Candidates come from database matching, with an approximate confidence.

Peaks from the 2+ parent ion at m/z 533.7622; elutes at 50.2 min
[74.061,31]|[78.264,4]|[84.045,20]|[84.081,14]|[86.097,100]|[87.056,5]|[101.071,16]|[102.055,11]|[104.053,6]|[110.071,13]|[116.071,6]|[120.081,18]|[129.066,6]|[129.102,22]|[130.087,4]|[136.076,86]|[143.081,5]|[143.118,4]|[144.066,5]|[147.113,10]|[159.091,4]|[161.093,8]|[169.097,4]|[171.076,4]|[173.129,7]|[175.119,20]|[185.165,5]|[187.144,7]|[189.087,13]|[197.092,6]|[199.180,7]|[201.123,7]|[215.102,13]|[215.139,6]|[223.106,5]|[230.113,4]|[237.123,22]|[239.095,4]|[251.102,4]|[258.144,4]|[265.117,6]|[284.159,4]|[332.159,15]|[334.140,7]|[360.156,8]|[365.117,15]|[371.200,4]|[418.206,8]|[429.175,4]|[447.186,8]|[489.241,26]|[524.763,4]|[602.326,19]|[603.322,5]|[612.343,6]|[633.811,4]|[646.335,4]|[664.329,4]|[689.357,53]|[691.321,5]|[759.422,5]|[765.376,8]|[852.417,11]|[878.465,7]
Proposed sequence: [Acetyl]-ATYSLANER
Posterior probability: 99%
Modified residues: acetylation on the N-terminus | Monoisotopic mass: 1065.5091 Da | Precursor error: +0.7 ppm | Protein match: Mediator of RNA polymerase II transcription subunit 11 (MED11, Q9P086) | Taxon: Homo sapiens | Neutral mass: 1065.510 Da | Order not shown by the fragments: A1-T2, N7-E8
Fragment matches: {"y1 +R": 175.119, "y3 +NE": 418.206, "y4 +A": 489.241, "y5 +L": 602.326, "y6 +S": 689.357, "y7 +Y": 852.417, "b2 +[Acetyl]-AT": 215.102, "b2-H2O": 197.092, "b3-H2O": 360.156, "b4-H2O": 447.186, "int. SL-CO": 173.129, "int. SL": 201.123, "int. YS-CO": 223.106, "int. TY-CO": 237.123, "int. YS": 251.102, "int. TY": 265.117, "imm T": 74.061, "imm E-H2O": 84.045, "imm L/I": 86.097, "imm N": 87.056, "imm E": 102.055, "imm Y": 136.076}

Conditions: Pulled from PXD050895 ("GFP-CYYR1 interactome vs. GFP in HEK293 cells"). The biological material was derived from Homo sapiens. Experimental condition: strain: HEK293; material: cell lysate; extract: GFP-Trap affinity pull-down. Proteins were digested with trypsin. Fragmentation by HCD; spectra measured on Q Exactive HF-X.